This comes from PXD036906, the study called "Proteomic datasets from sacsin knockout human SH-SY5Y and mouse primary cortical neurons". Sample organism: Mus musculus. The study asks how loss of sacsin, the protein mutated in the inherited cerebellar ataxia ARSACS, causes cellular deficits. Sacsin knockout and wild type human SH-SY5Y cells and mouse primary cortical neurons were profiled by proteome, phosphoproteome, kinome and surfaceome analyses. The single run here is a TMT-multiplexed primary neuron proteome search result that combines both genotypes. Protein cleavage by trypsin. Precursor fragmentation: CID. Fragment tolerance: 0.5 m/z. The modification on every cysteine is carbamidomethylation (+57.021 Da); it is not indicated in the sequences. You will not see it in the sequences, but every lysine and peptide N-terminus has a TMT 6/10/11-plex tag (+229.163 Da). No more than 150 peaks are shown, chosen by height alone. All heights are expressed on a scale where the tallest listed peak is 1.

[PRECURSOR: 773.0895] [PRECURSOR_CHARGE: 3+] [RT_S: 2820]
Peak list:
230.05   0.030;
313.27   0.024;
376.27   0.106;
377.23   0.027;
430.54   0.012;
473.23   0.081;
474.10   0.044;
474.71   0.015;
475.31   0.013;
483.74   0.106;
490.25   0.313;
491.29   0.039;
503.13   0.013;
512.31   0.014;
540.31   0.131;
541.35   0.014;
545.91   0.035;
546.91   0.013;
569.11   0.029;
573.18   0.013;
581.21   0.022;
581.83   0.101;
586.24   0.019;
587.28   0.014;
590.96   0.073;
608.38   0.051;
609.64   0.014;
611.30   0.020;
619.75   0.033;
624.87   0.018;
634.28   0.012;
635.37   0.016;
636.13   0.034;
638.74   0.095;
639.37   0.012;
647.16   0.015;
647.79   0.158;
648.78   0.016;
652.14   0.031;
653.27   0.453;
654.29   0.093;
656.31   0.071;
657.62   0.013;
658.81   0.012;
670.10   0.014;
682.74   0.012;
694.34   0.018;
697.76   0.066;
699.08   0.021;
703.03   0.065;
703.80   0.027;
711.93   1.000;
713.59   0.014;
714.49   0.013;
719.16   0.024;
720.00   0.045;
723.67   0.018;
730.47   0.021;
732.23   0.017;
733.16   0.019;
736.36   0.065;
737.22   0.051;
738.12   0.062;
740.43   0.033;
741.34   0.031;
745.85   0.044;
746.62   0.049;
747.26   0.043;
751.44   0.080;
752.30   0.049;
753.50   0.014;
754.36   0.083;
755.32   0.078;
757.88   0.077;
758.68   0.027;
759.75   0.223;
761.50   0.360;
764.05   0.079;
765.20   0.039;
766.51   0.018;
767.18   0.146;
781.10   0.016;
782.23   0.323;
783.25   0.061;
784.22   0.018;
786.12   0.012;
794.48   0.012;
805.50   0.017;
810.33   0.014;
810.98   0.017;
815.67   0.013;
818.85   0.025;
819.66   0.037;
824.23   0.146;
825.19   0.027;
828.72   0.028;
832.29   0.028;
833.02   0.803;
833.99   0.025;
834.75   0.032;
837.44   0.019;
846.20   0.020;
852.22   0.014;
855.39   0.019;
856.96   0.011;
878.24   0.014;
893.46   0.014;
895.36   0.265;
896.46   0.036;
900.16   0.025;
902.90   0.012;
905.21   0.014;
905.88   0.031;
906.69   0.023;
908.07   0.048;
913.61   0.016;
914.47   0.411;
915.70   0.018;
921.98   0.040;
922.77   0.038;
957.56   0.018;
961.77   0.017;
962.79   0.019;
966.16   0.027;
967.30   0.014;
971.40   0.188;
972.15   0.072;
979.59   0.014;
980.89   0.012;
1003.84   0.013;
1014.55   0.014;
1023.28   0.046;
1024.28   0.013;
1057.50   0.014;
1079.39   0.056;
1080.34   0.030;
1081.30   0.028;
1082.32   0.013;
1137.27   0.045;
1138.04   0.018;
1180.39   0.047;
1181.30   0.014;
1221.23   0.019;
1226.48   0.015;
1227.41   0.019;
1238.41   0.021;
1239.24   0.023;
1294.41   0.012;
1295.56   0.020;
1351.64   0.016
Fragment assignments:
- 376.27: y1 +K
- 490.25: y2 +N
- 653.27: y3 +Y
- 782.23: y4 +E
- 895.36: y5 +L
- 619.75: y8²⁺ +TNQ
- 608.38: b3 +LQH
- 736.36: b4 +Q
- 483.74: b6²⁺ +TE
- 1079.39: b7 +L
- 540.31: b7²⁺
- 647.79: b9²⁺ +TN
- 711.93: b10²⁺ +Q
- 833.02: b12²⁺ +LE
- 914.47: b13²⁺ +Y
- 971.40: b14²⁺ +N
- 473.23: y2-NH3
- 581.83: b8-H2O²⁺
- 638.74: b9-H2O²⁺
- 759.75: b11-H2O²⁺ or b11-NH3²⁺
- 824.23: b12-H2O²⁺ or b12-NH3²⁺
- 767.18: p-H2O³⁺
- 377.23: y1+i
- 491.29: y2+i
- 654.29: y3+i
- 783.25: y4+i
- 896.46: y5+i
- 1080.34: b7+i
Best match: LQHQTELTNQLEYNK (99%)
Modifications: only the fixed ones; Chemical formula: C96[13C]8H167N25[15N]2O32; Calculated monoisotopic mass: 2316.2480 Da; Mass error: -0.6 ppm; Share of listed intensity explained: 61%; Organism: Mus musculus; Measured neutral mass: 2316.247 Da